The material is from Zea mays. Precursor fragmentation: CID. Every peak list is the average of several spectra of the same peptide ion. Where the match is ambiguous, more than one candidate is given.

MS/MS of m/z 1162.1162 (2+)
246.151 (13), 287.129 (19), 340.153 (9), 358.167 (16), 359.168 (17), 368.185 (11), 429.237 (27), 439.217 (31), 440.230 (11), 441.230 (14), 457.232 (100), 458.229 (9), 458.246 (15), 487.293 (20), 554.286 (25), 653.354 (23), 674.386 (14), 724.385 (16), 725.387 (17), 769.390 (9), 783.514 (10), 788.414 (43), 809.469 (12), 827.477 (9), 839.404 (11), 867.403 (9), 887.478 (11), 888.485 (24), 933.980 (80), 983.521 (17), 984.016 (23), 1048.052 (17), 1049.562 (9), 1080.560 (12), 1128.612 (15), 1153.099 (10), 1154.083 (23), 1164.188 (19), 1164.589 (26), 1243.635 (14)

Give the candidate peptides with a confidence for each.
ASAGAVPVADQLDQLVDSVQLAR
Confidence: confident, 99%

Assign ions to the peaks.
246.151 (y2+), 287.129 (b4+), 340.153 (b5-H2O+), 358.167 (b5+), 429.237 (a6+), 439.217 (b6-H2O+), 457.232 (b6+), 458.229 (b6+ iso1), 487.293 (y4+), 554.286 (b7+), 653.354 (b8+), 724.385 (b9+), 788.414 (y7+), 839.404 (b10+), 887.478 (y8+), 933.980 (y17++), 983.521 (y18++), 984.016 (y18++ iso1), 1080.560 (b12+), 1128.612 (y10+), 1153.099 (p-H2O++), 1243.635 (y11+)